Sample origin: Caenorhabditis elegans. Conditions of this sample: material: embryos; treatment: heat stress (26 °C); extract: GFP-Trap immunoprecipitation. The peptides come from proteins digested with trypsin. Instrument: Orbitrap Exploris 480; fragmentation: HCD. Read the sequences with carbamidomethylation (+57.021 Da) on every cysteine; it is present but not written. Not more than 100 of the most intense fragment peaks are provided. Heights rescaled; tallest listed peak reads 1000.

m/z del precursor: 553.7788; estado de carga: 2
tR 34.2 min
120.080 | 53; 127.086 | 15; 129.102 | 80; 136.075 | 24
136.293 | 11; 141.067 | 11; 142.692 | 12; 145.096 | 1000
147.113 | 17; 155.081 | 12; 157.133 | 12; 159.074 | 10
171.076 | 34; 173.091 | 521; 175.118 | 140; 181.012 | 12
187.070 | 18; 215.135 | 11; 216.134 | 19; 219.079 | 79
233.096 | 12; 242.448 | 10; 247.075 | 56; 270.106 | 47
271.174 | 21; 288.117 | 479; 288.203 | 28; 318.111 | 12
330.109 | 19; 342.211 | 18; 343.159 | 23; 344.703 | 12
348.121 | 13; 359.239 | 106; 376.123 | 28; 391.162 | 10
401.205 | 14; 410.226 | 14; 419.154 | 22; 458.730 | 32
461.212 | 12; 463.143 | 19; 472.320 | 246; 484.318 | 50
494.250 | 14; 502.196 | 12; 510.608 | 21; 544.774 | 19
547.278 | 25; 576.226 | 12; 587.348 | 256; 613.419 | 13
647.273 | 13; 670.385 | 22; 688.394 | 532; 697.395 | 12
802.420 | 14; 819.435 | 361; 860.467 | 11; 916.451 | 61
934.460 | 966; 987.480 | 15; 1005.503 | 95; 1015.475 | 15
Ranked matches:
- TADMTDIALR, probability 0.99
Modifications: none; Formula: C45H79N13O17S; Calculated monoisotopic mass: 1105.5438 Da; Explained intensity: 90%; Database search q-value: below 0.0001; Organism: Caenorhabditis elegans; Order not shown by the fragments: none
Fragment ions:
145.096 a2
934.460 y8
688.394 y6
173.091 b2
288.117 b3
819.435 y7
587.348 y5
472.320 y4
175.118 y1
359.239 y3
1005.503 y9
219.079 int DM-CO
916.451 y8-H2O
247.075 int DM
270.106 b3-H2O
458.730 y8-H2O++
288.203 y2
419.154 b4
670.385 y6-H2O
271.174 y2-NH3
330.109 int DMT-H2O
544.774 precursor-H2O++
187.070 int AD
342.211 y3-NH3
987.480 y9-H2O
494.250 y9-H2O++
348.121 int DMT
502.196 b5-H2O
344.703 y6++
318.111 int ADM
233.096 int MT
155.081 b2-H2O
391.162 a4
159.074 int AD-CO